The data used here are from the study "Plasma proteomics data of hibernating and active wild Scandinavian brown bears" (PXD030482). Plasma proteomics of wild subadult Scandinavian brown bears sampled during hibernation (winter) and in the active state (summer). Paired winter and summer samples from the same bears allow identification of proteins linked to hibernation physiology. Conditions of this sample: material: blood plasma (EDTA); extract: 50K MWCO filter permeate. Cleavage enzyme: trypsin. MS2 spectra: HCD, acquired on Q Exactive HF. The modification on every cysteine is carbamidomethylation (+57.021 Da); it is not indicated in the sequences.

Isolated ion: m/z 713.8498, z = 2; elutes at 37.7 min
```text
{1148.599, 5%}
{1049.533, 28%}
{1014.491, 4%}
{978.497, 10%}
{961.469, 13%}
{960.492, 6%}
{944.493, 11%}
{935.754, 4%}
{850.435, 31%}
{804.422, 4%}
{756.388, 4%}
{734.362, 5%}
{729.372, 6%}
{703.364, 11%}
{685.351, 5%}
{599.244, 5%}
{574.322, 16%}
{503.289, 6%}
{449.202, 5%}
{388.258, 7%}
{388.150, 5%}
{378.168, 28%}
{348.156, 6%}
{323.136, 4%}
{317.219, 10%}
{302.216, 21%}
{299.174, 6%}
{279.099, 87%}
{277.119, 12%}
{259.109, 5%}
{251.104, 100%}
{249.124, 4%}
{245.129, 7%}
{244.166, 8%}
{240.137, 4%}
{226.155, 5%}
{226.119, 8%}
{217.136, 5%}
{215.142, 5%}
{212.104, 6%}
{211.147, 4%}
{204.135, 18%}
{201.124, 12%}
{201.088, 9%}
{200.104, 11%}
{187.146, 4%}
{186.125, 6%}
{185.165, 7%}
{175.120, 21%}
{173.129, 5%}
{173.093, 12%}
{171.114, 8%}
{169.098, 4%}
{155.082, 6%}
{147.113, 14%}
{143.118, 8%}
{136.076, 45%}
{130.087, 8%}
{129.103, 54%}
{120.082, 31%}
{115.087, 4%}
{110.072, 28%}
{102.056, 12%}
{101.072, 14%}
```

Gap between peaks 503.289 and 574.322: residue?
Gap of 71.033 observed, consistent with residue mass 71.037 for alanine (A).

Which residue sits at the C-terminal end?
K = lysine.

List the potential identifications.
1. DYVAQFEAS(fo)ALGK	very likely, 90%

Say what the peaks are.
* 251.104 = a2
* 279.099 = b2
* 129.103 = y1-H2O
* 136.076 = Y immonium
* 120.082 = F immonium
* 850.435 = y8
* 1049.533 = y10
* 378.168 = b3
* 204.135 = y2
* 574.322 = y6
* 101.072 = Q immonium
* 147.113 = y1
* 961.469 = y9-NH3
* 102.056 = E immonium
* 173.093 = internal EA-CO
* 277.119 = internal FE
* 703.364 = y7
* 200.104 = internal AQ
* 317.219 = y3
* 978.497 = y9
* 201.088 = internal EA
* 130.087 = y1-NH3
* 171.114 = internal VA
* 143.118 = internal VA-CO
* 388.258 = y4
* 348.156 = internal FEA
* 503.289 = y5
* 299.174 = internal VAQ
* 960.492 = y9-H2O
* 186.125 = y2-H2O
* 449.202 = b4
* 259.109 = internal FE-H2O
* 685.351 = y7-H2O
* 1148.599 = y11
* 249.124 = internal FE-CO

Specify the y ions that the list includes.
y1, y2, y3, y4, y5, y6, y7, y8, y9, y10 and y11.

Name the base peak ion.
Identity of m/z 251.104: a2 - the first 2 residues (DY), charge 1+, minus CO.